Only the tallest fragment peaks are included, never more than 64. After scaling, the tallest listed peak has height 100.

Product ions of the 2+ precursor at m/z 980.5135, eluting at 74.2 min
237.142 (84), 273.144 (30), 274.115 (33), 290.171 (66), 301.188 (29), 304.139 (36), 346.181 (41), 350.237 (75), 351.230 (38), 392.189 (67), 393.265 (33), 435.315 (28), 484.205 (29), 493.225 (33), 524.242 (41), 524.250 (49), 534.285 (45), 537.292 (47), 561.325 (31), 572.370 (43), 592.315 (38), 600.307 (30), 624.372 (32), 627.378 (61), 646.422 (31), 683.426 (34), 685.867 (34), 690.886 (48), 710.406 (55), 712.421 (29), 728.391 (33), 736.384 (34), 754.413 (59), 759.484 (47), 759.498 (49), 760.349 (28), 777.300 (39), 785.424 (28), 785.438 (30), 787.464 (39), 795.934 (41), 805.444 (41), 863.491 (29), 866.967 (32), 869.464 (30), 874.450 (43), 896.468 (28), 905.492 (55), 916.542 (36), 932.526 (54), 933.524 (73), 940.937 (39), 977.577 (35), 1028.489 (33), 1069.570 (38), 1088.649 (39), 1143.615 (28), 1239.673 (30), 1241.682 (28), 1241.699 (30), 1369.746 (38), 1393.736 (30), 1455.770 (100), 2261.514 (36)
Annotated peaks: 932.526: y8, 1069.570: y9 +H, 1239.673: y11 +GL, 1455.770: y13 +SE, 728.391: y13(2+), 392.189: b3 +DLY, 1028.489: b9, 754.413: b13(2+), 869.464: b15(2+) +TE, 760.349: b7-H2O, 795.934: b14-H2O(2+)
Shortlist:
1. DLYISEGLHPRIITEGF	0.90
PTMs: none; Formula: C90H138N22O27; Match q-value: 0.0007; Residues the ladder does not order: D1-Y3, S5-E6, G7-L8, P10-I13, T14-E15, G16-F17

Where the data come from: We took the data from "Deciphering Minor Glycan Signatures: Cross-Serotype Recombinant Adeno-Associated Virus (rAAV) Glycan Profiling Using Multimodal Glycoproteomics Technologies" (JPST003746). Enzyme: Asp-N. Instrument of acquisition: timsTOF fleX MALDI-2.